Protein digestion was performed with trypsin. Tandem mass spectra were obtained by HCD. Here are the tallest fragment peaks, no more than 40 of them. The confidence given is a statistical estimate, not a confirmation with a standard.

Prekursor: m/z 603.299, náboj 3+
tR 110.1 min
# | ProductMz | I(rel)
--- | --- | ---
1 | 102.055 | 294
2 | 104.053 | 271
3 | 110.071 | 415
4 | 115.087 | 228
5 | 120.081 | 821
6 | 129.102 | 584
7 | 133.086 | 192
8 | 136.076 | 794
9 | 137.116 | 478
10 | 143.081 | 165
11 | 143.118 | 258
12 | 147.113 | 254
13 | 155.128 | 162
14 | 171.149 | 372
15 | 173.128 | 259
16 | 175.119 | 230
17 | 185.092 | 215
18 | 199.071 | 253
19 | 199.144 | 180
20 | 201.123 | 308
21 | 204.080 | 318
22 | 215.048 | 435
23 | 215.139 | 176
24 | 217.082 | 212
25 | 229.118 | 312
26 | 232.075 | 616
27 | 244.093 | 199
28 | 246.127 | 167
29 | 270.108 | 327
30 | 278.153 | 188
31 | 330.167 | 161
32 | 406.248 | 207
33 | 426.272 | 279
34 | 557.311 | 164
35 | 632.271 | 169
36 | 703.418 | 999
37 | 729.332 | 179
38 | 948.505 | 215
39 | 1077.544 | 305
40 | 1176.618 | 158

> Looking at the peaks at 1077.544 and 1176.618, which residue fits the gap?
Observed difference: 99.074. Matching residue: valine (V). Residue mass: 99.068.

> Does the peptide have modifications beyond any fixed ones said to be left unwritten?
Yes, modified as follows: carbamidomethylation on C2.

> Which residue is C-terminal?
K, that is, lysine.

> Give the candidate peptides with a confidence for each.
1. AC[Carbamidomethyl]LDTAVENMPSLKMK (firm)

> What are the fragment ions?
147.113: y1, 278.153: y2, 406.248: y3, 703.418: y6, 948.505: y8, 1077.544: y9, 1176.618: y10, 232.075: b2, 632.271: b6, 129.102: y1-18, 204.080: a2, 330.167: internal LDT, 426.272: internal PSLK, 557.311: internal PSLKM, 102.055: imm(E), 104.053: imm(M)

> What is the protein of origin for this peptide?
Fatty acid synthase (FASN, P49327), residues 1226 to 1241.

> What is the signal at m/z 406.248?
m/z 406.248: y3, the last 3 residues (KMK), charge 1+.